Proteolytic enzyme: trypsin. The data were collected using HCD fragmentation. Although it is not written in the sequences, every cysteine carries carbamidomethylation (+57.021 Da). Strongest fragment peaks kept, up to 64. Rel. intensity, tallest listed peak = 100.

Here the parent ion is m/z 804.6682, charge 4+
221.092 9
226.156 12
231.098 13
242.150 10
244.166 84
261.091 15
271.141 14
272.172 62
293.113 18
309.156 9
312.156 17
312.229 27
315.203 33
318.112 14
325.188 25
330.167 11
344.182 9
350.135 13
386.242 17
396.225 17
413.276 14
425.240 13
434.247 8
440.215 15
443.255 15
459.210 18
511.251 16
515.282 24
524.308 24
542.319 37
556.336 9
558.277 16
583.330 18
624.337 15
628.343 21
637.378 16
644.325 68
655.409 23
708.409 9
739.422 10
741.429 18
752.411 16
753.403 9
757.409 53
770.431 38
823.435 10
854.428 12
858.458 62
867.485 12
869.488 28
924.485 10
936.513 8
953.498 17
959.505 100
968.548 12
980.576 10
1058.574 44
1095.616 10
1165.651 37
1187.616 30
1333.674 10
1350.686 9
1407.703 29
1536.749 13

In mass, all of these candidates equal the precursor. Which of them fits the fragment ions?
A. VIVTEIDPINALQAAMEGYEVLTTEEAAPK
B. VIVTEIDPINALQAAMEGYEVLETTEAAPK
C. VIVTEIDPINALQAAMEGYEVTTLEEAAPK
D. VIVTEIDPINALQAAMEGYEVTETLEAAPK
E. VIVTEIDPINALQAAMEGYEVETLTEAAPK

C, that is, VIVTEIDPINALQAAMEGYEVTTLEEAAPK. How many b and y ions does each candidate match? 19 for A, 18 for B, 21 for C, 19 for D and 18 for E.

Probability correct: 99%
Explained peaks: y9 (959.505); y2 (244.166); y6 (644.325); y8 (858.458); y7 (757.409); y10 (1058.574); b7 (770.431); b5 (542.319); b11 (1165.651); y3 (315.203); y11 (1187.616); y13 (1407.703); b3 (312.229); internal PIN (325.188); y5 (515.282); b5-H2O (524.308); b6 (655.409); internal YE (293.113); internal TEID (459.210); internal VTE-H2O (312.156); internal PINA (396.225); y4 (386.242); internal ME (261.091); internal DPIN (440.215); b4 (413.276); internal QAA (271.141); internal MEG (318.112); y14 (1536.749); internal TE (231.098); internal EGY (350.135); b8 (867.485); y2-H2O (226.156); internal VTE (330.167); b9 (980.576); internal LQ (242.150); internal GY (221.092); y12 (1350.686); internal TEI (344.182)
Probably mixed in: TLGNAGIDLSVYELVQLIQDPR (3+), giving y2 (272.172); y5 (628.343); y6 (741.429); y7 (869.488); y8 (968.548); b13 (1333.674)